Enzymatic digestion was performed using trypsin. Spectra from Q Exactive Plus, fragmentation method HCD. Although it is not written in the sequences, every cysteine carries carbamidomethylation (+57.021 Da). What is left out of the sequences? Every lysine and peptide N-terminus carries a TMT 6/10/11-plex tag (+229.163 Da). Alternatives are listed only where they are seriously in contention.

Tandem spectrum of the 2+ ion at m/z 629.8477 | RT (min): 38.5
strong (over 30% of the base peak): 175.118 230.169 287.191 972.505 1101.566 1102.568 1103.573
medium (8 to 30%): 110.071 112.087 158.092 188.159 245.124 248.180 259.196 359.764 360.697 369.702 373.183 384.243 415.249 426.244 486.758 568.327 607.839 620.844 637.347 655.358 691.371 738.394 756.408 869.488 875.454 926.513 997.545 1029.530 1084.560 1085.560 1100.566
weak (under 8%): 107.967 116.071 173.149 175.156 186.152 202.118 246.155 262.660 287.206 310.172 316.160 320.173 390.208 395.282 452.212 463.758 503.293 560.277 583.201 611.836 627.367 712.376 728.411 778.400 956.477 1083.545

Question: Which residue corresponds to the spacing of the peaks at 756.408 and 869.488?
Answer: Difference 113.080, in line with leucine or isoleucine (L/I) (residue mass 113.084).

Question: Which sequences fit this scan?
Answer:
1. GPPSSTLGASR (prob. 99%)

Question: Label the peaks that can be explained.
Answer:
112.087 R-NH3 immonium
158.092 y1-NH3
175.118 y1
230.169 cleaved tag
245.124 y2-NH3
259.196 a1
287.191 b1
316.160 y3-NH3
373.183 y4-NH3
384.243 b2
390.208 y4
486.758 y10++
503.293 y5
568.327 b4
620.844 precursor-H2O++
627.367 a5
637.347 b5-H2O
655.358 b5
691.371 y7
728.411 a6
738.394 b6-H2O
756.408 b6
778.400 y8
869.488 b7
875.454 y9
926.513 b8
972.505 y10
997.545 b9

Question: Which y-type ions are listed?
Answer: y1, y4, y5, y7, y8, y9 and y10.

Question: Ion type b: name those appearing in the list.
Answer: b1, b2, b4, b5, b6, b7, b8 and b9.